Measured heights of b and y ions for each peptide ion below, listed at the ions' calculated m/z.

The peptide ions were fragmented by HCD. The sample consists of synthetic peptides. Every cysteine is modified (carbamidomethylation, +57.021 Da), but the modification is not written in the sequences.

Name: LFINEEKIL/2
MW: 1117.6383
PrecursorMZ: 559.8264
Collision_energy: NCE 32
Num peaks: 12
132.1019 50 y(1)
245.1860 29 y(2)
261.1598 100 b(2)
316.1867 8 y(5)^2
373.2809 23 y(3)
502.3235 16 y(4)
631.3661 11 y(5)
745.4091 44 y(6)
858.4931 49 y(7)
874.4669 21 b(7)
987.5510 12 b(8)
1005.5615 15 y(8)

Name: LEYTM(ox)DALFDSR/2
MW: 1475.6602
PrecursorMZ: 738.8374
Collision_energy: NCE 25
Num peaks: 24
175.1190 8 y(1)
243.1339 76 b(2)
262.1510 41 y(2)
377.1779 29 y(3)
406.1973 18 b(3)
485.7186 9 y(8)^2
507.2449 9 b(4)
524.2463 49 y(4)
536.2424 24 y(9)^2
617.7740 100 y(10)^2
637.3304 30 y(5)
654.2803 4 b(5)
682.2953 7 y(11)^2
708.3675 25 y(6)
769.3073 6 b(6)
823.3945 44 y(7)
840.3444 9 b(7)
953.4285 9 b(8)
970.4299 51 y(8)
1071.4775 59 y(9)
1100.4968 4 b(9)
1215.5238 3 b(10)
1234.5409 59 y(10)
1363.5835 5 y(11)

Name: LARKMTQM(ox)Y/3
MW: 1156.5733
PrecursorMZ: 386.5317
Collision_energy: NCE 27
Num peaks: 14
182.0812 85 y(1)
185.1284 13 b(2)
235.1659 2 b(4)^2
300.6862 18 b(5)^2
329.1166 11 y(2)
341.2296 10 b(3)
351.2100 5 b(6)^2
415.2393 100 b(7)^2
469.3245 20 b(4)
488.7570 51 b(8)^2
522.7519 19 y(8)^2
600.3650 9 b(5)
701.4127 6 b(6)
829.4713 3 b(7)